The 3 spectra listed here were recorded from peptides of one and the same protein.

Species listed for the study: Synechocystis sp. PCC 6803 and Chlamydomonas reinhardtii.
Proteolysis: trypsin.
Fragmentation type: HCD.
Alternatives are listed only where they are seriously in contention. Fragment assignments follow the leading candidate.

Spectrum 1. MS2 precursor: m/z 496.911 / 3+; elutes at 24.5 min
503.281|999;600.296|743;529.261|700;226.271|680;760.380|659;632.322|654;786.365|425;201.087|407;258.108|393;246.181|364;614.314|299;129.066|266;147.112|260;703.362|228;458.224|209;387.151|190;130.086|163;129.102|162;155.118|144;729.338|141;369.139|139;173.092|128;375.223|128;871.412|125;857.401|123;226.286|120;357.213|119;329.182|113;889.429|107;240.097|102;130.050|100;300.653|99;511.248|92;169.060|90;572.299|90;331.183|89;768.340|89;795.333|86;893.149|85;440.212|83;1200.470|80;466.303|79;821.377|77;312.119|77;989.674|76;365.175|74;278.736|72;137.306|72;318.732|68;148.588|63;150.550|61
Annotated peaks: 147.11 y1 +K | 246.18 y2 +V | 375.22 y3 +E | 503.28 y5 +GA | 632.32 y6 +E | 703.36 y7 +A | 760.38 y8 +G | 889.43 y9 +E | 458.22 b4 | 529.26 b5 +A | 600.30 b6 +A | 300.65 b6^2 | 729.34 b7 +E | 365.18 b7^2 | 786.37 b8 +G | 857.40 b9 +A | 129.10 y1-H2O | 130.09 y1-NH3 | 357.21 y3-H2O | 614.31 y6-H2O | 871.41 y9-H2O | 440.21 b4-H2O | 511.25 b5-H2O | 768.34 b8-H2O | 572.30 a6 | 129.07 GA internal | 173.09 EA-CO internal | 201.09 EA internal | 240.10 AEG-H2O internal | 258.11 AEG internal | 387.15 EGAE internal
Match: KEEAAAEGAEGAEVK, probability 99%

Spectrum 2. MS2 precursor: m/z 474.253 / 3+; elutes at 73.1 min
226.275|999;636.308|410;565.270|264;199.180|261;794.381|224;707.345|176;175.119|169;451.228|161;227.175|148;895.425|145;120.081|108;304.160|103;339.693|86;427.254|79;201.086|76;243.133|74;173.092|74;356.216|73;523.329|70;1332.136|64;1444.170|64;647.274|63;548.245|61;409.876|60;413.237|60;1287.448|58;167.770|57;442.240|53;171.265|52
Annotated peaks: 175.12 y1 +R | 304.16 y2 +E | 451.23 y3 +F | 565.27 y4 +N | 636.31 y5 +A | 707.35 y6 +A | 794.38 y7 +S | 895.43 y8 +T | 227.18 b2 +LI | 356.22 b3 +E | 427.25 b4 +A | 548.25 y4-NH3 | 199.18 a2 | 173.09 EA-CO internal | 201.09 EA internal | 243.13 IE internal | 413.24 IEAV internal | 120.08 immonium F
Match: LIEAVTSAANFER, probability 99%

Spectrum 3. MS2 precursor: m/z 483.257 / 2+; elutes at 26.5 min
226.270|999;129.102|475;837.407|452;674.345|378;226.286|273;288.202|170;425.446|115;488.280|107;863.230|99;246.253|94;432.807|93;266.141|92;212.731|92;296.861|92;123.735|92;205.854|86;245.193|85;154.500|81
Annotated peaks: 288.20 y2 +LR | 488.28 y4 +AE | 674.35 y6 +AD | 837.41 y7 +Y
Match: KYADAELR, probability 99%

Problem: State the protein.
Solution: Suppressor of forked domain-containing protein (CHLRE_16g670300v5, A0A2K3CUA0, Chlamydomonas reinhardtii).

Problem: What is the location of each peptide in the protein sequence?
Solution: KYADAELR (92-99), KEEAAAEGAEGAEVK (266-280), LIEAVTSAANFER (531-543).

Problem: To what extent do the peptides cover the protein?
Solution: 36 of the 801 residues, or 4%.